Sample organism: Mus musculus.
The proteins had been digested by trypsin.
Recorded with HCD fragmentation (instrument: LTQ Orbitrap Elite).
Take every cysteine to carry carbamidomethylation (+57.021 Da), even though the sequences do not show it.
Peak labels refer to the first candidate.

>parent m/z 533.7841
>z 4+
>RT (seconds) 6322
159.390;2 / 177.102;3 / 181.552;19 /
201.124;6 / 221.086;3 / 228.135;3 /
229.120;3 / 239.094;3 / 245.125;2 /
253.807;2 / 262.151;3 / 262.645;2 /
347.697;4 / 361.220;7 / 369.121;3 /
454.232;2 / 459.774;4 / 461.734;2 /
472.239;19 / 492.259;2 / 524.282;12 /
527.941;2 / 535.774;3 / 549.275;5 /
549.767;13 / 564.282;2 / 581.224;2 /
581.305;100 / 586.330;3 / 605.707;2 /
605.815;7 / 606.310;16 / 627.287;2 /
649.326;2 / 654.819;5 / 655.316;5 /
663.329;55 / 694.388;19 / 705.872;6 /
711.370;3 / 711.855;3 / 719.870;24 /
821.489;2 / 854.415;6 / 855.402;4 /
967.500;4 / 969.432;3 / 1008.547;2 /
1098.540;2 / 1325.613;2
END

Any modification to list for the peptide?
None.

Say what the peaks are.
201.124 = a(2), 228.135 = internal-LN, 229.120 = b(2), 245.125 = y(2)-NH3, 262.151 = y(2), 262.645 = y(4)²⁺, 347.697 = y(6)²⁺, 361.220 = y(3), 454.232 = b(4)-H2O, 472.239 = b(4), 524.282 = y(4), 549.767 = b(10)²⁺, 564.282 = y(5)-NH3, 581.305 = y(5), 606.310 = b(11)²⁺, 627.287 = internal-PHSSAF, 654.819 = b(12)-NH3²⁺, 655.316 = b(12)-NH3²⁺ M+1, 663.329 = b(12)²⁺, 694.388 = y(6), 719.870 = b(13)²⁺

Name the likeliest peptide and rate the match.
DLKDPHSSAFLNLIGYVSR
Probability correct: 0.99

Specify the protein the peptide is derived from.
Biliverdin reductase A (Blvra, Q9CY64), residues 26 to 44.

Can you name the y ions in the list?
y2, y3, y4, y5 and y6.